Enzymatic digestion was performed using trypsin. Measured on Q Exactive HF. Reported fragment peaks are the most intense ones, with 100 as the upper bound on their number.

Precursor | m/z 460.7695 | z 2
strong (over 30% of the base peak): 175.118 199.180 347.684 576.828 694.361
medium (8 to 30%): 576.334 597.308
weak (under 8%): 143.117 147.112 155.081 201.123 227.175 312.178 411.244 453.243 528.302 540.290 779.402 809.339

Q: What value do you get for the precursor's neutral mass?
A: Subtract 1.00728 from the m/z and multiply the result by 2: 919.524 Da.

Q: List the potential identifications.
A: LIPGEVHR
Confidence in the match: 0.99

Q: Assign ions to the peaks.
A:
mz,ion
347.684,y6++
694.361,y6
199.180,a2
175.118,y1
597.308,y5
227.175,b2
540.290,y4
155.081,int. PG
411.244,y3
312.178,y2

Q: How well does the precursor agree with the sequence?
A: That is an error of +0.5 ppm, since the calculated m/z is 460.7693.

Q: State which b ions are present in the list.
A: b2.

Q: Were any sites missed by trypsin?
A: Count: 0.

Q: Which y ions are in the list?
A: y1, y2, y3, y4, y5 and y6.